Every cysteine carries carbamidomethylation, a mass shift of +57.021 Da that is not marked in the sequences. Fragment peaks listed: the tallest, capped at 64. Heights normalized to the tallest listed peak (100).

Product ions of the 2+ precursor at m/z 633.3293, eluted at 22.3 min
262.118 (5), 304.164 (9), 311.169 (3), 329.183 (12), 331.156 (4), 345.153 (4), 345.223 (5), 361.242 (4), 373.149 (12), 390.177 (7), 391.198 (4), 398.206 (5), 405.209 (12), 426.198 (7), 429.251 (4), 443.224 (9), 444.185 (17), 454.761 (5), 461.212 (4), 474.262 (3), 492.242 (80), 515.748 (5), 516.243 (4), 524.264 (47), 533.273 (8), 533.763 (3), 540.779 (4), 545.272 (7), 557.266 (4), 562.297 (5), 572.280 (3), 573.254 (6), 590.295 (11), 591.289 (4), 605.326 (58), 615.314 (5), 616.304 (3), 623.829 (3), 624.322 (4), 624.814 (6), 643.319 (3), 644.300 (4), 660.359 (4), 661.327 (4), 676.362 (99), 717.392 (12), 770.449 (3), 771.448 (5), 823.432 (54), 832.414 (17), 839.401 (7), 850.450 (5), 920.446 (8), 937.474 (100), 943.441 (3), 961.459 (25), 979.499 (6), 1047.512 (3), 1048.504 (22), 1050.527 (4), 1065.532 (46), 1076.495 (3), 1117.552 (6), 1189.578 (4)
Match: SLQNFAISTER
Estimated confidence: 99%
Formula: C54H88N16O19; Calculated mass: 1264.6412 Da; Matched intensity: 74%; Backbone bonds with an ion: 8 of 10; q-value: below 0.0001; Protein: Fumarate hydratase class II (fumC, P95331); Taxon: Myxococcus xanthus; Residues the ladder does not order: S1-L2, E10-R11
What each peak is: int(NF) (262.12) | y2 (304.16) | b3-H2O (311.17) | b3 (329.18) | int(QNF) (390.18) | y3 (405.21) | b4-NH3 (426.20) | b4 (443.22) | int(QNFA) (461.21) | y4 (492.24) | y9-H2O++ (524.26) | y9++ (533.27) | a5 (562.30) | b5-H2O (572.28) | b5 (590.30) | y5 (605.33) | p-H2O++ (624.32) | p-NH3++ (624.81) | b6-H2O (643.32) | b6-NH3 (644.30) | b6 (661.33) | y6 (676.36) | y7 (823.43) | y8-NH3 (920.45) | y8 (937.47) | y9-NH3 (1048.50) | y9 (1065.53)

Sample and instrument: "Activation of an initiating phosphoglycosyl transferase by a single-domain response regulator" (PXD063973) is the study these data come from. Source species: Myxococcus xanthus DK 1622. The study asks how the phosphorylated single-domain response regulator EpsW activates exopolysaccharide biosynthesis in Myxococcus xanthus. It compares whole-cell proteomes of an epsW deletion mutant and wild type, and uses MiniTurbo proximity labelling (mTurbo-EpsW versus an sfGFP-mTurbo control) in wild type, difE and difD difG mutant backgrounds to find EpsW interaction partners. Conditions of this sample: strain: DK1622 background; material: cells. Digestion protease: trypsin. Fragment spectra were generated by HCD and measured on Orbitrap Exploris 480.